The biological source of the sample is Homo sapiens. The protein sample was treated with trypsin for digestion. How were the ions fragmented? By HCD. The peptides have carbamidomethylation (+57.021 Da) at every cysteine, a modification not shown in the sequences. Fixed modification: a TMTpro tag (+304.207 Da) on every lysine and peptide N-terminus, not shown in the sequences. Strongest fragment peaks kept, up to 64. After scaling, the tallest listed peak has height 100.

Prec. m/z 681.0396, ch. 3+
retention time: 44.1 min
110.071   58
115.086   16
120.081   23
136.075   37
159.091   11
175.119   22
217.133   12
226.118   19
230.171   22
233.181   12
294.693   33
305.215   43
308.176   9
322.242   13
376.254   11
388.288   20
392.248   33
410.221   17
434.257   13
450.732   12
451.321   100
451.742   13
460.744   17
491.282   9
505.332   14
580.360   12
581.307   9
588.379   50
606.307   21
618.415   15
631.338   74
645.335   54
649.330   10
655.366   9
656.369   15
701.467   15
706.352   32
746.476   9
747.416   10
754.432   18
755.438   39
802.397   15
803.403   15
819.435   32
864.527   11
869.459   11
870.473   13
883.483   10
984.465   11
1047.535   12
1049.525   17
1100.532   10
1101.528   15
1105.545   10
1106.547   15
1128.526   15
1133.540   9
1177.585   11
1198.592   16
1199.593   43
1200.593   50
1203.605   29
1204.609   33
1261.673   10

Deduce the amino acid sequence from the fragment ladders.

The 3+ precursor at m/z 681.0396 corresponds to a neutral mass of 2040.097 Da.

Stepping through the y ions from the C-terminus, beginning from water plus a proton (19.018):
y1 451.321: +432.303 = K(+304.21)
y2 588.379: +137.058 = H
y3 701.467: +113.088 = L/I
y4 864.527: +163.060 = Y
MH+ minus the last y ion: 1176.58 = a gap, not read here

From a start of one proton (1.007), the b ions read from the N-terminal end:
b1 392.248: +391.241 = S with the terminal +304.21
b3 649.330: +257.082 = possibly C(+57.02) + P, or E + Q
b4 706.352: +57.022 = G
b5 819.435: +113.083 = L/I
b7 1049.525: +230.090 = possibly E + T, or M + V
b8 1177.585: +128.060 = Q

So far the sequence reads S{257.082}GL{230.090}QYLHK, with masses in place of the unread parts. Leu and Ile weigh the same, so both are written L.

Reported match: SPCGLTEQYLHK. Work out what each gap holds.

- PC[Carbamidomethyl]: calculated 257.083, observed 257.082
- TE: calculated 230.090, observed 230.090
Peptide mass: 2040.096 Da (calculated).

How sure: 99%
Peaks accounted for: 451.321: y1; 588.379: y2; 294.693: y2++; 701.467: y3; 864.527: y4; 392.248: b1; 649.330: b3; 706.352: b4; 819.435: b5; 1049.525: b7; 1177.585: b8; 110.071: imm. H; 136.075: imm. Y; 305.215: cleaved tag